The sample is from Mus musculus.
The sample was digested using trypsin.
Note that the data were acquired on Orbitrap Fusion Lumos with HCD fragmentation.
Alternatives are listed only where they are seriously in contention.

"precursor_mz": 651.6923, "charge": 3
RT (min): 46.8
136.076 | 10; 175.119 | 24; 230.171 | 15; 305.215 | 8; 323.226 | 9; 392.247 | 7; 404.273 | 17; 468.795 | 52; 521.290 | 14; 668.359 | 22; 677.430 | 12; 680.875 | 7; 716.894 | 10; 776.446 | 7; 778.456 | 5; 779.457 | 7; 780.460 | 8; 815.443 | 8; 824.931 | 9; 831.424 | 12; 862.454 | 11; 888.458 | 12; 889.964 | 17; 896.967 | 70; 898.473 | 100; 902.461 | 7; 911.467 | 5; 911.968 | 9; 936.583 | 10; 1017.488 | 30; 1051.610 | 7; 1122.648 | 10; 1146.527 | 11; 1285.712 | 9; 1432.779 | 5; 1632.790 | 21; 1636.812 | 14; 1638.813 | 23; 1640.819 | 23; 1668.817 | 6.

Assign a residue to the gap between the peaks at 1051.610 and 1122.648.
Gap 71.038: alanine (A), residue mass 71.037.

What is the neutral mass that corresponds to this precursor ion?
1952.055 Da, the result of (m/z minus 1.00728) times 3.

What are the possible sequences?
1. (tmtpro)-SEFYADEISK(tmtpro)R 99%

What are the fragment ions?
y1 +R (175.119), y4^2 +ISK(tmtpro) (404.273), y5 +E (936.583), y5^2 (468.795), y6 +D (1051.610), y7 +A (1122.648), y8 +Y (1285.712), y9 +F (1432.779), y9^2 (716.894), b1 +(tmtpro)-S (392.247), b2 +E (521.290), b3 +F (668.359), b4 +Y (831.424), b5 +A (902.461), b6 +D (1017.488), b7 +E (1146.527), y3-NH3 (677.430), immonium Y (136.076), cleaved tag (305.215)

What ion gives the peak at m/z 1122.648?
The ion at m/z 1122.648 is y7, corresponding to the last 7 residues (ADEISKR), charge 1+.

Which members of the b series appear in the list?
b1, b2, b3, b4, b5, b6 and b7.

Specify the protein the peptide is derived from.
Acyl-coenzyme A thioesterase 1 (Acot1, O55137), residues 329 to 339; the same sequence is also encoded elsewhere (other genes: 1).

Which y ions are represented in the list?
y1, y4, y5, y6, y7, y8 and y9.